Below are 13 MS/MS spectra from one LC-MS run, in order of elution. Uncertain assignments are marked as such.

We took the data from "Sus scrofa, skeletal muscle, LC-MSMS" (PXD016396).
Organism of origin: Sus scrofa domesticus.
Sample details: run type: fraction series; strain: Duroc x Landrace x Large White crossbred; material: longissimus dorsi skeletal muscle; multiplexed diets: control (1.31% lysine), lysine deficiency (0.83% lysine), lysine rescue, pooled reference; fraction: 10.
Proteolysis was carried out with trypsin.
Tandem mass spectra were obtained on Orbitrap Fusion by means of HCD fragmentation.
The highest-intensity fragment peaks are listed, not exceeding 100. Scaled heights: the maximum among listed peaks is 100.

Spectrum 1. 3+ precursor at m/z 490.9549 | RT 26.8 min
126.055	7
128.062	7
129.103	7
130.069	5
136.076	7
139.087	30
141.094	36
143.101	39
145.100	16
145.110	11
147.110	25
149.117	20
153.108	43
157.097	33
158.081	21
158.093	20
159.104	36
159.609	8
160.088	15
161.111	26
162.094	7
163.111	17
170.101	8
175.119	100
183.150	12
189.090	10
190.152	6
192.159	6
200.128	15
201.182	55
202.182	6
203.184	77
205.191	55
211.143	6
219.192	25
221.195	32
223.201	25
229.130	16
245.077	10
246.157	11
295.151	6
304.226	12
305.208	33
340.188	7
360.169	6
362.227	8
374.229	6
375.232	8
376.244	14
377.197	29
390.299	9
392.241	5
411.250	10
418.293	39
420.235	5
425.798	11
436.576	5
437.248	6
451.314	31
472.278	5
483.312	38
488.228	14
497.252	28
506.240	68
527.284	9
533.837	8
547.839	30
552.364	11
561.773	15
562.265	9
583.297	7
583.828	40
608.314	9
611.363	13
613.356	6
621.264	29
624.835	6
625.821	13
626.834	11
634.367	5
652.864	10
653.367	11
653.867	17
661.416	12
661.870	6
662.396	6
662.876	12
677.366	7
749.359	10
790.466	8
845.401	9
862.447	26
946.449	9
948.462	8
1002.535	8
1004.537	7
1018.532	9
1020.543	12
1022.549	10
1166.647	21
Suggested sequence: [+304.2054]-LK[+304.2054]DEMAR (99%)
Residues the ladder does not order: none
Ion assignments:
- y1, 175.119
- y2, 246.157
- y3, 377.197
- y4, 506.240
- y5, 621.264
- y6++, 527.284
- b1, 418.293
- b2++, 425.798
- b3++, 483.312
- b4++, 547.839
- b5++, 613.356
- y1-NH3, 158.093
- y2-NH3, 229.130
- y3-NH3, 360.169
- y4-H2O, 488.228
- a1, 390.299

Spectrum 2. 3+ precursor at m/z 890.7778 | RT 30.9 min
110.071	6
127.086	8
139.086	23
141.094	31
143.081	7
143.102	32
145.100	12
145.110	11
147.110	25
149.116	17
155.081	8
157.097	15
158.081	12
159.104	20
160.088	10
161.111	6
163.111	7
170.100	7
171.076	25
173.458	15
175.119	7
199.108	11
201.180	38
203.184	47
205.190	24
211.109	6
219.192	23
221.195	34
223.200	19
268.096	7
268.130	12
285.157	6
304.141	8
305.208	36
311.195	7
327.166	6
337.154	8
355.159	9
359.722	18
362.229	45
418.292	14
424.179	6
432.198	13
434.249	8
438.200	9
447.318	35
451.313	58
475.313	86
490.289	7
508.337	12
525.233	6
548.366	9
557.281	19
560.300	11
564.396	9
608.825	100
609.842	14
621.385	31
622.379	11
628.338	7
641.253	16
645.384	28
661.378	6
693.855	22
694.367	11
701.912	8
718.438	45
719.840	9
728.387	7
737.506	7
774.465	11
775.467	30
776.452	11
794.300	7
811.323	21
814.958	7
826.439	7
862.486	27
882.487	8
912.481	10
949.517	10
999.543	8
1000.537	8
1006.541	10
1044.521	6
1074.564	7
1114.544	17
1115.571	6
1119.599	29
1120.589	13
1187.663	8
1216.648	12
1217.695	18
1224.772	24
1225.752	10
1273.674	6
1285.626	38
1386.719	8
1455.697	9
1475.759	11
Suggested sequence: [+304.2054]-GLP[+15.9949]GPP[+15.9949]GSNGNP[+15.9949]GPP[+15.9949]GSSGPP[+15.9949]GK[+304.2054] (35%); alternatively something else (65%)
Ion assignments:
- y1, 451.313
- y2, 508.337
- y3, 621.385
- y3++, 311.195
- y4, 718.438
- y4++, 359.722
- y5, 775.467
- y6, 862.486
- y7, 949.517
- y8, 1006.541
- y9, 1119.599
- y9++, 560.300
- y10, 1216.648
- y10++, 608.825
- y11, 1273.674
- y12, 1386.719
- y12++, 693.855
- b1, 362.229
- b2, 475.313
- b4, 645.384
- b8, 999.543
- y11-H2O++, 628.338
- a2, 447.318
- internal P[+15.9949]GP, 268.130
- internal PP[+15.9949]GS, 355.159

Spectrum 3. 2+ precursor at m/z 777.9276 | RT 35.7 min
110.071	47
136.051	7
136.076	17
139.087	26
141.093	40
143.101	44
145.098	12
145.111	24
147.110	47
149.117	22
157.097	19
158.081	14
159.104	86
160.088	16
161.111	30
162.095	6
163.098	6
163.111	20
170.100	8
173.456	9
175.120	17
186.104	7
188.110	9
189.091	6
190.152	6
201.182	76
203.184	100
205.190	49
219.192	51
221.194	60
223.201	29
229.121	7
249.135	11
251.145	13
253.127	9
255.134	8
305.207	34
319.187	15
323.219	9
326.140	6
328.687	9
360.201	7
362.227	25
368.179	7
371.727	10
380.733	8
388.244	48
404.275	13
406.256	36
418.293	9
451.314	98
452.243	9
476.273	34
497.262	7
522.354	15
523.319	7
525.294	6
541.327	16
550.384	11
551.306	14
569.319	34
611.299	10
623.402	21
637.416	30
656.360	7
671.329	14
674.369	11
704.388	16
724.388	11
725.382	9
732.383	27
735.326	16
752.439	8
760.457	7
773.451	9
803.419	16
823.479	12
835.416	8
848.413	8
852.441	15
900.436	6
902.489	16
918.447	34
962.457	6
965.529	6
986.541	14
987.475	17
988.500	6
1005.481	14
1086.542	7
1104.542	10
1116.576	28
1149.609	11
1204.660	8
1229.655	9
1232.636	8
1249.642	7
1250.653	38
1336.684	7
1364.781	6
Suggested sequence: [+304.2054]-TYYADSVK[+304.2054] (99%)
Residues the ladder does not order: none
Ion assignments:
- y1, 451.314
- y2, 550.384
- y3, 637.416
- y4, 752.439
- y5, 823.479
- y6, 986.541
- y7, 1149.609
- b1, 406.256
- b2, 569.319
- b3, 732.383
- b4, 803.419
- b5, 918.447
- b6, 1005.481
- b7, 1104.542
- b2-H2O, 551.306
- b5-H2O, 900.436
- b6-H2O, 987.475
- b7-H2O, 1086.542
- a2, 541.327
- a3, 704.388
- imm Y, 136.076

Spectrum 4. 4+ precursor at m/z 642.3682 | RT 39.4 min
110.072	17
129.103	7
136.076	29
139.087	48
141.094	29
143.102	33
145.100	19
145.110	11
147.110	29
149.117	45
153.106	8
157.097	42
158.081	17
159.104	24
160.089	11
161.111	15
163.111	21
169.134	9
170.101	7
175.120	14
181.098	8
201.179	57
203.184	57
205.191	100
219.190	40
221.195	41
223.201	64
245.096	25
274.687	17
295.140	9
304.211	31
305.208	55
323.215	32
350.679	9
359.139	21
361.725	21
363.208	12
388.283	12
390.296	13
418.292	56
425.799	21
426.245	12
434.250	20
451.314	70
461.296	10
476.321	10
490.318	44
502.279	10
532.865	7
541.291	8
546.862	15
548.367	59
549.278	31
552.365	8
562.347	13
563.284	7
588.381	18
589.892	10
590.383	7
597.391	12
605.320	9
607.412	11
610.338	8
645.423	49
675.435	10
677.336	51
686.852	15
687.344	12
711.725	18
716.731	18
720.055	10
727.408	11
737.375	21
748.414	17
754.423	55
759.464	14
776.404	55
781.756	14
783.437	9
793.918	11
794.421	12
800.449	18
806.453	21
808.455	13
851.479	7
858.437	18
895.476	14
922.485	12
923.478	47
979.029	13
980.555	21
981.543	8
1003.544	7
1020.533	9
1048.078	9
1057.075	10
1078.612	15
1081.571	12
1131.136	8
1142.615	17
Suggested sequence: [+304.2054]-IK[+304.2054]ELTYQTEEDRK[+304.2054] as its M+1 isotope (99%)
Residues the ladder does not order: T8-E9
Ion assignments:
- y1, 451.314
- y2, 607.412
- y2++, 304.211
- y3++, 361.725
- y4, 851.479
- y4++, 426.245
- y6, 1081.571
- y6++, 541.291
- y7++, 605.320
- y8++, 686.852
- y9++, 737.375
- y10++, 793.918
- y11++, 858.437
- y12+++, 716.731
- b1, 418.292
- b2++, 425.799
- b3++, 490.318
- b4++, 546.862
- b5++, 597.391
- y2-NH3, 590.383
- b5-H2O++, 588.381
- a1, 390.296
- imm Y, 136.076
- y10++ M+1, 794.421

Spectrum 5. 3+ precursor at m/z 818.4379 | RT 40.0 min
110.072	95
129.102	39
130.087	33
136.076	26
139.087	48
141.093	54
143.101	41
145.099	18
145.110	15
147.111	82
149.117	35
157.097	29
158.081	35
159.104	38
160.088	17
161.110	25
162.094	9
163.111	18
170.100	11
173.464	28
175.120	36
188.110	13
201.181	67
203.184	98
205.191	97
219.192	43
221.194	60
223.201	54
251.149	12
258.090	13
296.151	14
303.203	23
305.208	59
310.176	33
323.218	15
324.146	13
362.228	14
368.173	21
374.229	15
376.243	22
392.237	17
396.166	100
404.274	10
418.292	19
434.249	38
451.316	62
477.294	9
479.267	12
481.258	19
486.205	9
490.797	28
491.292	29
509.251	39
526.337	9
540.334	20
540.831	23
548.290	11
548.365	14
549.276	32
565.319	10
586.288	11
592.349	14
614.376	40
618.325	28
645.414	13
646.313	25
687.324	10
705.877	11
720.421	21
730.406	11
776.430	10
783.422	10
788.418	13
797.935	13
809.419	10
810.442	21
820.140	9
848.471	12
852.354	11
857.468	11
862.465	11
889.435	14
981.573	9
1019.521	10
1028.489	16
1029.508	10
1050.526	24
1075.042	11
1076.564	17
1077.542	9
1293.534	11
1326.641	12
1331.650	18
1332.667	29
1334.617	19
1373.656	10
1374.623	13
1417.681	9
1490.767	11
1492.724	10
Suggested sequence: [+304.2054]-EN[+0.9840]K[+304.2054]VPC[+57.0215]LDC[+57.0215]NYK[+304.2054] (35%); alternatively [+304.2054]-ENK[+304.2054]VPC[+57.0215]LDC[+57.0215]N[+0.9840]YK[+304.2054] (10%); alternatively [+304.2054]-ENK[+304.2054]VPC[+57.0215]LDC[+57.0215]NYK[+304.2054] as its M+1 isotope (5%); alternatively something else (50%)
Ion assignments (best match):
- y1, 451.316
- y2, 614.376
- y8, 1373.656
- y8++, 687.324
- b1, 434.249
- b2, 549.276
- b3, 981.573
- b3++, 491.292
- b4++, 540.831
- b8++, 783.422
- imm Y, 136.076

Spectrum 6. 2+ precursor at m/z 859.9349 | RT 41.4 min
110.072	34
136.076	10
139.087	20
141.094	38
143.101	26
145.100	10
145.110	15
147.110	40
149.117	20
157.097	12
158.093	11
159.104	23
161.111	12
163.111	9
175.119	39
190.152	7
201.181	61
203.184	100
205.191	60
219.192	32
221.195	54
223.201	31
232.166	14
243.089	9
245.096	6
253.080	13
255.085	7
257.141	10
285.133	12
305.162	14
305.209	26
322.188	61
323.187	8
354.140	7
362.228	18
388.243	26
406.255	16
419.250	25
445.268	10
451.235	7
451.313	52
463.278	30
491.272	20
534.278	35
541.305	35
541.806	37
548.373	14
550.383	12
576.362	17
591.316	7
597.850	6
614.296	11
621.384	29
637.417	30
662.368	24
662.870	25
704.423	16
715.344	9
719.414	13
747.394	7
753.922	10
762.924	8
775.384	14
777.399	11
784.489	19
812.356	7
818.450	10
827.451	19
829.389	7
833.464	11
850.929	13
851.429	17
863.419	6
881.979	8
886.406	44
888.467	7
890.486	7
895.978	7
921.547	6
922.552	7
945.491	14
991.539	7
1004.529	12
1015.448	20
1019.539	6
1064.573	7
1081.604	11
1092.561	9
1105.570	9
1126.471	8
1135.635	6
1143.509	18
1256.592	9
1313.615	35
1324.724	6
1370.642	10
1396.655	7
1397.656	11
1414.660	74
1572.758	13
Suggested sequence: [+304.2054]-TGLQEGNTYEFR (99%)
Residues the ladder does not order: none
Ion assignments:
- y1, 175.119
- y2, 322.188
- y3, 451.235
- y4, 614.296
- y5, 715.344
- y6, 829.389
- y7, 886.406
- y8, 1015.448
- y9, 1143.509
- y10, 1256.592
- y11, 1313.615
- b1, 406.255
- b2, 463.278
- b3, 576.362
- b4, 704.423
- b5, 833.464
- b6, 890.486
- b7, 1004.529
- b8, 1105.570
- y1-NH3, 158.093
- y2-NH3, 305.162
- y6-NH3, 812.356
- y9-NH3, 1126.471
- b2-H2O, 445.268
- a3, 548.373
- precursor-H2O++, 850.929
- precursor-NH3++, 851.429
- imm Y, 136.076

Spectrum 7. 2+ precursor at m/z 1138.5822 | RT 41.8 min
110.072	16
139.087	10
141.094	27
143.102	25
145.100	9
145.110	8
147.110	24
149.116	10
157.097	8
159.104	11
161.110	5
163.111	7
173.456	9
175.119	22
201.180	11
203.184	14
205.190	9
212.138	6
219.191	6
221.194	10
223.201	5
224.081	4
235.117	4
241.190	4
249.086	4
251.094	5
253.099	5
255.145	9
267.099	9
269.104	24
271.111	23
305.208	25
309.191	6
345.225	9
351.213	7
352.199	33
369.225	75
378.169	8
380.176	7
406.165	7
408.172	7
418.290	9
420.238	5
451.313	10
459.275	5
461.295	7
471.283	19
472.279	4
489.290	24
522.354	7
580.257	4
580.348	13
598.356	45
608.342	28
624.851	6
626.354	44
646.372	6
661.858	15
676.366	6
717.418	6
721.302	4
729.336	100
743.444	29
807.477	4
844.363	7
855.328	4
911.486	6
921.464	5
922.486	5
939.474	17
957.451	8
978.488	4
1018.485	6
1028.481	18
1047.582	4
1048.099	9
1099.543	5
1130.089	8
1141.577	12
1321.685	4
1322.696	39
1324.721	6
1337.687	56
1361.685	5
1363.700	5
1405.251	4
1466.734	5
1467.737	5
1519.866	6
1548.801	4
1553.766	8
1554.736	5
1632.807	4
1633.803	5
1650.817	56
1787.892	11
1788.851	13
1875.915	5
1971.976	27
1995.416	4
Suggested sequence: [+304.2054]-PSHPSEPVLAIDAC[+57.0215]EPPR (99%)
Residues the ladder does not order: P1-S2, P7-V8, A13-E15
Ion assignments:
- y1, 175.119
- y3, 369.225
- y6, 729.336
- y7, 844.363
- y8, 957.451
- y9, 1028.481
- y10, 1141.577
- y12, 1337.687
- y13, 1466.734
- y14, 1553.766
- y15, 1650.817
- y16, 1787.892
- b2, 489.290
- b3, 626.354
- b6, 939.474
- b9++, 624.851
- y2-NH3, 255.145
- y3-H2O, 351.213
- y3-NH3, 352.199
- y15-H2O, 1632.807
- y15-NH3, 1633.803
- b2-H2O, 471.283
- b3-H2O, 608.342
- b6-H2O, 921.464
- a2, 461.295
- a3, 598.356
- a6, 911.486
- precursor-NH3++, 1130.089
- internal HP, 235.117
- imm H, 110.072
- y13 M+1, 1467.737

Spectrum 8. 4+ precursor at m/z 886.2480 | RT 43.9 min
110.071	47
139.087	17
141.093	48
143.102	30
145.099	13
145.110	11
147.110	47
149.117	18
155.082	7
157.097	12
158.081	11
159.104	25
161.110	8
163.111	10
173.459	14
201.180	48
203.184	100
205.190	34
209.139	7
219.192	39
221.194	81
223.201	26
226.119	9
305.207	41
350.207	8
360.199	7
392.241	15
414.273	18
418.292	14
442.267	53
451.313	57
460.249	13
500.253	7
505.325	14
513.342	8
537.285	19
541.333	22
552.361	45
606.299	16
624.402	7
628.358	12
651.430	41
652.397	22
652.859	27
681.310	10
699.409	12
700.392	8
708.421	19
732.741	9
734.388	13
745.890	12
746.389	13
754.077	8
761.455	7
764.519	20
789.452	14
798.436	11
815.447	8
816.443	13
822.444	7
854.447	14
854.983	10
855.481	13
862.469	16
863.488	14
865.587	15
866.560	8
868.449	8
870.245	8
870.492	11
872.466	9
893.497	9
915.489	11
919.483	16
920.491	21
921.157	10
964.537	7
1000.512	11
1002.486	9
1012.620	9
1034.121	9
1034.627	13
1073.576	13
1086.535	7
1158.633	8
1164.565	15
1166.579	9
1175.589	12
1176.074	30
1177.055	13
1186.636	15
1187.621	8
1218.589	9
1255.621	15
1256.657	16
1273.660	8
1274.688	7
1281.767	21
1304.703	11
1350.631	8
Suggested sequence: [+304.2054]-HVSAYGPGLSHGM[+15.9949]VNK[+304.2054]PATFTIVTK[+304.2054] as its M+1 isotope (95%)
Residues the ladder does not order: P7-G8, H11-G12, M13-K16, P17-T19, F20-T21
Ion assignments:
- y1, 451.313
- y2, 552.361
- y3, 651.430
- y4, 764.519
- y6, 1012.620
- y9, 1281.767
- b1, 442.267
- b2, 541.333
- b3, 628.358
- b4, 699.409
- b4++, 350.207
- b5, 862.469
- b6, 919.483
- b6++, 460.249
- b8, 1073.576
- b8++, 537.285
- b9, 1186.636
- b10, 1273.660
- b12++, 734.388
- b16+++, 754.077
- b19-NH3++, 1256.657
- a1, 414.273
- a2, 513.342
- imm H, 110.071
- b6 M+1, 920.491

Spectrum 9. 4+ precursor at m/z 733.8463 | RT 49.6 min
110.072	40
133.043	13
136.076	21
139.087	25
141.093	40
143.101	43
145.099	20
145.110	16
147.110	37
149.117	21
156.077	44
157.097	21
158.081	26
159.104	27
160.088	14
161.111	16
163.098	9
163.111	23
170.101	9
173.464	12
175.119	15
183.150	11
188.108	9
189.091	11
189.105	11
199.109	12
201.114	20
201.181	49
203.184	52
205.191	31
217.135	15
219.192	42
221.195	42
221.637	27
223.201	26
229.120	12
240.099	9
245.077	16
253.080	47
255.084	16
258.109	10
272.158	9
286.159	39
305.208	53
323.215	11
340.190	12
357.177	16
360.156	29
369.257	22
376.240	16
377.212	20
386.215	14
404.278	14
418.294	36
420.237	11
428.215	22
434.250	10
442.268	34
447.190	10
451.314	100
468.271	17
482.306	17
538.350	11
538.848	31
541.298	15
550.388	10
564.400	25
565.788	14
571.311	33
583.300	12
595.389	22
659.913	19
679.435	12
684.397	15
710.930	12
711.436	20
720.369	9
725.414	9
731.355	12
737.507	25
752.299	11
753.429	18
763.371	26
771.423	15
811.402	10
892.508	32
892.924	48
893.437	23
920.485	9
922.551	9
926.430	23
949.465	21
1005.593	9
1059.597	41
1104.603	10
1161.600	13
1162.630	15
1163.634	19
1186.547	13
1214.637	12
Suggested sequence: [+304.2054]-HEISPFDVDEIC[+57.0215]PISHHEMQAH (35%); alternatively something else (65%)
Ion assignments:
- y1, 156.077
- y6, 752.299
- y10, 1186.547
- b1, 442.268
- b1++, 221.637
- b2, 571.311
- b2++, 286.159
- b3, 684.397
- b4, 771.423
- b4++, 386.215
- b7++, 565.788
- b21+++, 926.430
- b4-H2O++, 377.212
- imm H, 110.072
- imm C(cam), 133.043

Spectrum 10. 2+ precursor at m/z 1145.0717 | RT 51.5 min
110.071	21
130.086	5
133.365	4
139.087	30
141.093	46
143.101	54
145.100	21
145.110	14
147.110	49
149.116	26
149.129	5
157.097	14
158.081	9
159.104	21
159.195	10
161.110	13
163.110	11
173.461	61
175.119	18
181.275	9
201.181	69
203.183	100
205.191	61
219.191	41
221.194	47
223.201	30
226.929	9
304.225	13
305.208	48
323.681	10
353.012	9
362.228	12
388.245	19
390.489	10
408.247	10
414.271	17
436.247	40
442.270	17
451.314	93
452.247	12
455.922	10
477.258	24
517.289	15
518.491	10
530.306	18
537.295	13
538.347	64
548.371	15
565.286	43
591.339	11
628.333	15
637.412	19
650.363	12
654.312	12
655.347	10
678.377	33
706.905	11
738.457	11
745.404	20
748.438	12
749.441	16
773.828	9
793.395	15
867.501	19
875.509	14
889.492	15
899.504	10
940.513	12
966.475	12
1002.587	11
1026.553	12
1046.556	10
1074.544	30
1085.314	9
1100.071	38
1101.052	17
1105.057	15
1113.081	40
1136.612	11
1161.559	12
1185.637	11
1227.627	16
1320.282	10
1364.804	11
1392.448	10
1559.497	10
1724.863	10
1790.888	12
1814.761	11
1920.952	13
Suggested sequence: [+304.2054]-MEIDD[-18.0106]LASNM[+15.9949]ETVSK[+304.2054] (85%); alternatively something else (15%)
Residues the ladder does not order: D5-A7, N9-M10
Ion assignments:
- y1, 451.314
- y2, 538.347
- y3, 637.412
- y4, 738.457
- y5, 867.501
- y13, 1724.863
- b1, 436.247
- b2, 565.286
- b3, 678.377
- b4, 793.395
- b7, 1074.544
- b8, 1161.559
- a1, 408.247
- a2, 537.295
- cleaved tag, 305.208

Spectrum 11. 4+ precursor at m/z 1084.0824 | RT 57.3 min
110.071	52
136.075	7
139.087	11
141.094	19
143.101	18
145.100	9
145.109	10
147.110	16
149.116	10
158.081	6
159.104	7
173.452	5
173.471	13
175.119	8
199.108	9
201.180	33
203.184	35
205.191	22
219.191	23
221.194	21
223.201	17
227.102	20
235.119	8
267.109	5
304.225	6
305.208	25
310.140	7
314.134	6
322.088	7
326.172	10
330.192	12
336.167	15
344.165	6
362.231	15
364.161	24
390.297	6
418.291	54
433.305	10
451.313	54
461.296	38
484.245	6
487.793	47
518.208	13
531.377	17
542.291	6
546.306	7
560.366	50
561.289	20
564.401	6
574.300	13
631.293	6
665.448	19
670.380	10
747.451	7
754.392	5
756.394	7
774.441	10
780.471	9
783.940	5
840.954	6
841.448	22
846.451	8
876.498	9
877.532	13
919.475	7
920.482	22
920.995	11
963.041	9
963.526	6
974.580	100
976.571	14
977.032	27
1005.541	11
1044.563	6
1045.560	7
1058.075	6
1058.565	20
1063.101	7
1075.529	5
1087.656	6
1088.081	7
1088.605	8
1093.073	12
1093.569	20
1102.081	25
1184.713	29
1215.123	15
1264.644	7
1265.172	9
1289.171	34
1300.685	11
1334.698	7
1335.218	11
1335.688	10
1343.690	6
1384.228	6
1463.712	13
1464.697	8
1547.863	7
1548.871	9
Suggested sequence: [+304.2054]-ILSEEEK[+304.2054]EDTGLYSPEVASVPEHPLPPDTIK[+304.2054] as its M+1 isotope (99%)
Residues the ladder does not order: S3-E4, K7-E8, T10-G11, P15-E16, A18-S19, P21-H23
Ion assignments:
- y1, 451.313
- y2, 564.401
- y3, 665.448
- y4, 780.471
- y5, 877.532
- y6, 974.580
- y6++, 487.793
- y7, 1087.656
- y8, 1184.713
- y11, 1547.863
- y11++, 774.441
- b1, 418.291
- b2, 531.377
- b4, 747.451
- b5, 876.498
- b6, 1005.541
- b8++, 783.940
- b9++, 841.448
- b11++, 920.482
- b12++, 977.032
- b13++, 1058.565
- b14++, 1102.081
- b16++, 1215.123
- b17++, 1264.644
- b19++, 1343.690
- y1-H2O, 433.305
- b8-H2O, 1548.871
- b14-H2O++, 1093.073
- b14-NH3++, 1093.569
- b19-H2O++, 1334.698
- b20-H2O++, 1384.228
- a1, 390.297
- internal PE-CO, 199.108
- internal PE, 227.102
- internal HP, 235.119
- internal EH, 267.109
- internal PPD, 310.140
- internal SPE, 314.134
- internal PEV, 326.172
- internal PEH, 364.161
- imm H, 110.071
- imm Y, 136.075

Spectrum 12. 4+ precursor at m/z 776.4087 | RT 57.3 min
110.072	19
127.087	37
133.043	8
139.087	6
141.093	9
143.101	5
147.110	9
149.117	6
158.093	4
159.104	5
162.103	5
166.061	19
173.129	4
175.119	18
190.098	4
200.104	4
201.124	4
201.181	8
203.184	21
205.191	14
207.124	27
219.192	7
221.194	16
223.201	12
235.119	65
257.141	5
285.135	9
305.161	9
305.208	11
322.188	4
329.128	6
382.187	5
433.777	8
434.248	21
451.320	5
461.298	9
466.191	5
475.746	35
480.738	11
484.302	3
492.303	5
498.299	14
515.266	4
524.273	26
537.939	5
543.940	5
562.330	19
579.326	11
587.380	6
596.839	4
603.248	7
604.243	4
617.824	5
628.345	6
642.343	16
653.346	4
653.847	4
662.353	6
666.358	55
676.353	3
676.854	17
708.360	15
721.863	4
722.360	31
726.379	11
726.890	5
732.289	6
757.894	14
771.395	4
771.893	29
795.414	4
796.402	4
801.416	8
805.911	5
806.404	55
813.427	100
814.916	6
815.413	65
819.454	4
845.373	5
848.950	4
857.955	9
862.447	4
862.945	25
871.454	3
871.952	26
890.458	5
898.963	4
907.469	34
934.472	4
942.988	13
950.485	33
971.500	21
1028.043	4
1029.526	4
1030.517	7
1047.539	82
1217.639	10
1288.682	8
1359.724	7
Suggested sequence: [+304.2054]-EK[+304.2054]EQC[+57.0215]C[+57.0215]VSLAAGLPHFSSGIFR as its M+1 isotope (99%)
Residues the ladder does not order: G19-I20
Ion assignments:
- y1, 175.119
- y2, 322.188
- y4, 492.303
- y5, 579.326
- y6, 666.358
- y7, 813.427
- y8, 950.485
- y8++, 475.746
- y9, 1047.539
- y9++, 524.273
- y11, 1217.639
- y12, 1288.682
- y13, 1359.724
- b1, 434.248
- b2++, 433.777
- b3++, 498.299
- b4++, 562.330
- b5++, 642.343
- b6++, 722.360
- b7++, 771.893
- b8++, 815.413
- b9++, 871.952
- b10++, 907.469
- b11++, 942.988
- b12++, 971.500
- b13++, 1028.043
- y1-NH3, 158.093
- y2-NH3, 305.161
- y7-H2O, 795.414
- y7-NH3, 796.402
- y9-H2O, 1029.526
- y9-NH3, 1030.517
- y9-H2O++, 515.266
- b8-H2O++, 806.404
- b9-H2O++, 862.945
- b10-NH3++, 898.963
- b11-NH3++, 934.472
- internal SL-CO, 173.129
- internal AAG, 200.104
- internal SL, 201.124
- internal PH-CO, 207.124
- internal PH, 235.119
- internal HF-CO, 257.141
- internal HF, 285.135
- internal PHF, 382.187
- imm H, 110.072
- imm C(cam), 133.043

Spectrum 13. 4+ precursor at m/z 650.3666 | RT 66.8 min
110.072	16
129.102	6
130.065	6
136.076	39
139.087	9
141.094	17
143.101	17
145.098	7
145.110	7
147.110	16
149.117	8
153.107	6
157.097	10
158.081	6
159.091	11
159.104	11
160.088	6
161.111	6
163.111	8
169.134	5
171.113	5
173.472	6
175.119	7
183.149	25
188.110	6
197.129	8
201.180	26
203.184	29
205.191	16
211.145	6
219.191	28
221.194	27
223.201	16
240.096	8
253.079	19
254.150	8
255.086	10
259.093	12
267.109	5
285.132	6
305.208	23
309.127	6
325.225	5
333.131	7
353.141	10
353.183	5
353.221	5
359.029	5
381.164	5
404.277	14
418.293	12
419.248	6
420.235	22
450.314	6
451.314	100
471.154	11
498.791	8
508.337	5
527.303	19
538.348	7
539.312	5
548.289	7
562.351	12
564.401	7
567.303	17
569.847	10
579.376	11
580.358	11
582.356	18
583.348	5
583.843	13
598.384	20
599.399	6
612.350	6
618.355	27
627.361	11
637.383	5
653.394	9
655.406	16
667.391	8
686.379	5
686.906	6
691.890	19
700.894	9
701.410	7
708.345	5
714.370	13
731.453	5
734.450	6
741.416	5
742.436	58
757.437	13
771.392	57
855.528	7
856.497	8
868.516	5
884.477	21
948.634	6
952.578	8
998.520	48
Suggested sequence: [+304.2054]-LLAEHQGISFLLADMAMK[+304.2054] as its M+2 isotope (99%)
Residues the ladder does not order: L2-E4, L12-M15
Ion assignments:
- y1, 451.314
- y2, 582.356
- y3, 653.394
- b1, 418.293
- b4, 731.453
- b5, 868.516
- b6++, 498.791
- b7++, 527.303
- b8++, 583.843
- b9++, 627.361
- b10++, 700.894
- b11++, 757.437
- b9-H2O++, 618.355
- b10-H2O++, 691.890
- imm H, 110.072